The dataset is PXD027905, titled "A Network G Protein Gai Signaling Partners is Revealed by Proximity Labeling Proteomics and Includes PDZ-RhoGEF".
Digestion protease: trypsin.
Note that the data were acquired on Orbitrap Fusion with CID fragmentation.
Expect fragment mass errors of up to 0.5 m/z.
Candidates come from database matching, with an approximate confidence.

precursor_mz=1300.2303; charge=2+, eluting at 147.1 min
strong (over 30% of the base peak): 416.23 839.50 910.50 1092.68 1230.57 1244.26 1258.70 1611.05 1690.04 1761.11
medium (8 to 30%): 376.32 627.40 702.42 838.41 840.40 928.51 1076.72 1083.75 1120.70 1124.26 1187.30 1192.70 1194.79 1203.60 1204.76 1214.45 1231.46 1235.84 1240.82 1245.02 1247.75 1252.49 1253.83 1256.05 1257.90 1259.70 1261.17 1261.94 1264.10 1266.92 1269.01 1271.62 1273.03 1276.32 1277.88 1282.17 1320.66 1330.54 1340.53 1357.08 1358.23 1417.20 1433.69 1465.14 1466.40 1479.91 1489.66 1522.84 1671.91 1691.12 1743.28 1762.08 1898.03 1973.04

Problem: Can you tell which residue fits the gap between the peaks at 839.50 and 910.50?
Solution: The interval measures 71.00 and matches alanine (A), residue mass 71.04.

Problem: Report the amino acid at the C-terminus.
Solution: K, that is, lysine.

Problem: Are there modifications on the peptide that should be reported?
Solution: Yes, this peptide has a TMT 6/10/11-plex tag on the N-terminus and a TMT 6/10/11-plex tag on K19.

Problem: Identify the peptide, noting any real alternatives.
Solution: [TMT6plex]-WPNPDAPISSTFELINVIK[TMT6plex]
Probability: 99%

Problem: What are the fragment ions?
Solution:
mz,ion
839.50,b5
1761.11,y14
1690.04,y13
1092.68,y18^2 or a8
910.50,b6
416.23,b1
627.40,b3
1762.08,y14+i
702.42,y4
1204.76,y8
1479.91,y11
1691.12,y13+i
1973.04,y16
1671.91,b13
376.32,y1
1120.70,b8
840.40,b5+i
1898.03,b15
1083.75,y18-18^2

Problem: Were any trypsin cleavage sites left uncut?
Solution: No.

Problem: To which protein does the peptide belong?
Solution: Receptor-type tyrosine-protein phosphatase gamma (PTPRG, P23470), residues 1319 to 1337.

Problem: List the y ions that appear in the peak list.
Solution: y1, y4, y8, y11, y13, y14 and y16.